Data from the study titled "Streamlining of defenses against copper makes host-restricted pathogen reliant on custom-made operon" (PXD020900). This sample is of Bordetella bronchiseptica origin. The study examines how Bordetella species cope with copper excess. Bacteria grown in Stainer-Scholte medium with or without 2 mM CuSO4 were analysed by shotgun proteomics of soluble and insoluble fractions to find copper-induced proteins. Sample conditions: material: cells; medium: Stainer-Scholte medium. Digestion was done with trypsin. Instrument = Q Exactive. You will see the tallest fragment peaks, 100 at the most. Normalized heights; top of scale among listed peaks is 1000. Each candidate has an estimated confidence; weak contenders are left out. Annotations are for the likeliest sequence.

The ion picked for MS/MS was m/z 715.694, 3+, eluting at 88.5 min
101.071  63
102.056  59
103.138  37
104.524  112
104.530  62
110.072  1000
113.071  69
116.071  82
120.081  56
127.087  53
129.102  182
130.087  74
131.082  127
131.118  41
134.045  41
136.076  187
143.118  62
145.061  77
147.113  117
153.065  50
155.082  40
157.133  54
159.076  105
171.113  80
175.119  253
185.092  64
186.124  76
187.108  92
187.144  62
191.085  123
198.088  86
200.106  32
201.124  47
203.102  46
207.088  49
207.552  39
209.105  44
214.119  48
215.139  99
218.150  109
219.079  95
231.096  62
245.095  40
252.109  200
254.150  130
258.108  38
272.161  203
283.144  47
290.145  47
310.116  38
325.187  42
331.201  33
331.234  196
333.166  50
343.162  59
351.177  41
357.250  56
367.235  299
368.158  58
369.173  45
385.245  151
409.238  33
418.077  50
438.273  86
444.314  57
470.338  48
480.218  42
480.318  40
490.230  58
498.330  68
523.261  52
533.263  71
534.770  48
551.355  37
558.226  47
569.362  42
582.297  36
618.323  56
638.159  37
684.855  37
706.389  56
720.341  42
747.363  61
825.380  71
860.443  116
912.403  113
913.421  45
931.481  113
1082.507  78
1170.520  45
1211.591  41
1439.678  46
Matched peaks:
175.119 y1 +R
290.145 y2 +D
490.230 y4 +AE
618.323 y5 +K
747.363 y6 +E
860.443 y7 +I
931.481 y8 +A
534.770 y9++ +H
1439.678 y13
720.341 y13++
252.109 b2 +HN
351.177 b3 +V
480.218 b4 +E
706.389 b6 +LI
333.166 b3-H2O
343.162 internal NVE
102.056 imm. E
110.072 imm. H
Top hit: HNVELIGANEHAIEKAEDR
Estimated probability: 99%
Chemical formula: C90H145N29O32
Theoretical neutral mass: 2144.0610 Da
Share of listed intensity explained: 30%
Source protein: Carbamoyl phosphate synthase large chain (carB, A0ABR4R870)
Neutral mass: 2144.060 Da